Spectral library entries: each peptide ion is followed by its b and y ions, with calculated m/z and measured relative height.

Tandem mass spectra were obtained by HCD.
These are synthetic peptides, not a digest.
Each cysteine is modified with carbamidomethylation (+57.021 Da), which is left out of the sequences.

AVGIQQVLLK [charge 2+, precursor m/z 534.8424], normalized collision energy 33
```
147.113 <12> (y1)
171.113 <32> (b2)
228.134 <26> (b3)
260.197 <10> (y2)
341.218 <5> (b4)
364.737 <4> (y6^2+)
373.281 <15> (y3)
421.279 <3> (y7^2+)
449.790 <1> (y8^2+)
469.277 <7> (b5)
472.349 <10> (y4)
499.324 <3> (y9^2+)
597.336 <1> (b6)
600.408 <15> (y5)
696.404 <1> (b7)
728.466 <48> (y6)
841.551 <8> (y7)
898.572 <100> (y8)
997.640 <1> (y9)
```

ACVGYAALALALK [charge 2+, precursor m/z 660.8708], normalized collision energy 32
```
147.113 <5> (y1)
232.075 <100> (b2)
260.197 <6> (y2)
331.143 <10> (b3)
331.234 <12> (y3)
388.165 <7> (b4)
444.318 <12> (y4)
467.292 <1> (y9^2+)
515.355 <12> (y5)
545.337 <1> (y11^2+)
551.228 <2> (b5)
622.265 <1> (b6)
625.352 <1> (y12^2+)
628.439 <10> (y6)
693.302 <1> (b7)
699.476 <20> (y7)
770.513 <33> (y8)
806.387 <1> (b8)
877.424 <1> (b9)
933.577 <15> (y9)
990.598 <65> (y10)
1089.667 <37> (y11)
```

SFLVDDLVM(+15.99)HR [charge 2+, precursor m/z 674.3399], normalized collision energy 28
```
175.119 <10> (y1)
235.108 <100> (b2)
312.178 <13> (y2)
336.187 <1> (y5^2+)
348.192 <95> (b3)
393.700 <3> (y6^2+)
447.260 <11> (b4)
451.213 <10> (y7^2+)
459.213 <21> (y3)
500.748 <30> (y8^2+)
557.290 <60> (y9^2+)
558.282 <21> (y4)
562.287 <4> (b5)
630.824 <7> (y10^2+)
671.366 <18> (y5)
677.314 <5> (b6)
786.393 <21> (y6)
790.398 <3> (b7)
889.467 <1> (b8)
901.420 <76> (y7)
1000.488 <46> (y8)
1036.502 <1> (b9)
1113.572 <18> (y9)
1173.561 <1> (b10)
```

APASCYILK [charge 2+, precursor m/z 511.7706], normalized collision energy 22
```
147.113 <5> (y1)
169.097 <18> (b2)
240.134 <7> (b3)
260.197 <3> (y2)
327.166 <2> (b4)
348.691 <1> (y5^2+)
373.281 <1> (y3)
392.207 <1> (y6^2+)
427.726 <4> (y7^2+)
476.252 <100> (y8^2+)
487.197 <1> (b5)
536.344 <1> (y4)
650.260 <1> (b6)
696.375 <2> (y5)
763.344 <2> (b7)
783.407 <7> (y6)
854.444 <17> (y7)
876.428 <2> (b8)
951.497 <2> (y8)
```

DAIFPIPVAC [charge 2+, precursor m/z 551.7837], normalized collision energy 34
```
179.048 <100> (y1)
187.071 <19> (b2)
250.086 <84> (y2)
300.155 <56> (b3)
349.154 <3> (y3)
446.207 <98> (y4)
447.224 <19> (b4)
544.277 <12> (b5)
559.291 <3> (y5)
656.344 <14> (y6)
657.361 <8> (b6)
754.413 <2> (b7)
803.412 <11> (y7)
853.482 <1> (b8)
```

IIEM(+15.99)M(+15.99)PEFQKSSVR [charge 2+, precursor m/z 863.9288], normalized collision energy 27
```
175.119 <17> (y1)
227.175 <17> (b2)
356.218 <4> (b3)
361.219 <5> (y3)
448.251 <23> (y4)
503.253 <18> (b4)
539.288 <5> (y9^2+)
576.346 <7> (y5)
650.289 <19> (b5)
686.323 <48> (y11^2+)
704.405 <6> (y6)
750.845 <89> (y12^2+)
807.387 <24> (y13^2+)
851.473 <8> (y7)
1077.569 <100> (y9)
1224.604 <8> (y10)
```

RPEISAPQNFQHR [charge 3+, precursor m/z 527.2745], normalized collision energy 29
```
175.119 <11> (y1)
220.622 <1> (y3^2+)
254.161 <2> (b2)
292.164 <2> (b5^2+)
294.156 <5> (y4^2+)
312.178 <9> (y2)
327.682 <2> (b6^2+)
351.178 <5> (y5^2+)
376.208 <4> (b7^2+)
383.204 <4> (b3)
415.207 <1> (y6^2+)
440.236 <18> (y3)
440.238 <18> (b8^2+)
463.733 <48> (y7^2+)
496.288 <5> (b4)
497.259 <4> (b9^2+)
499.252 <3> (y8^2+)
570.793 <2> (b10^2+)
583.320 <15> (b5)
587.305 <17> (y4)
599.310 <1> (y10^2+)
654.357 <100> (b6)
701.348 <38> (y5)
703.352 <4> (b12^2+)
712.357 <4> (y12^2+)
829.406 <11> (y6)
879.468 <8> (b8)
926.459 <11> (y7)
993.511 <5> (b9)
997.496 <1> (y8)
1140.580 <1> (b10)
1268.638 <1> (b11)
```

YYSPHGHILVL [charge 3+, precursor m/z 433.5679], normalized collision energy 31
```
132.102 <82> (y1)
231.170 <31> (y2)
327.134 <27> (b2)
414.166 <11> (b3)
421.683 <50> (b7^2+)
478.225 <22> (b8^2+)
648.278 <4> (b5)
705.299 <9> (b6)
842.358 <100> (b7)
955.442 <25> (b8)
1068.526 <7> (b9)
```

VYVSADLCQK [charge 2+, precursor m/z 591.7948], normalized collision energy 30
```
147.113 <3> (y1)
263.139 <82> (b2)
275.171 <5> (y2)
332.160 <1> (y5^2+)
362.207 <6> (b3)
411.195 <1> (y7^2+)
435.202 <16> (y3)
449.239 <1> (b4)
460.729 <3> (y8^2+)
542.261 <1> (y9^2+)
548.286 <15> (y4)
635.304 <1> (b6)
663.313 <16> (y5)
734.350 <22> (y6)
821.382 <100> (y7)
920.451 <96> (y8)
1083.514 <11> (y9)
```

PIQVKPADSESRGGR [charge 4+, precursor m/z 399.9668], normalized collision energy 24
```
175.119 <2> (y1)
211.144 <11> (b2)
266.651 <21> (y5^2+)
339.203 <24> (b3)
344.500 <45> (y10^3+)
374.688 <15> (y7^2+)
387.199 <3> (y11^3+)
420.221 <2> (y12^3+)
432.202 <9> (y8^2+)
438.271 <9> (b4)
462.908 <28> (y13^3+)
467.720 <15> (y9^2+)
500.602 <44> (y14^3+)
516.247 <100> (y10^2+)
580.294 <14> (y11^2+)
629.829 <13> (y12^2+)
```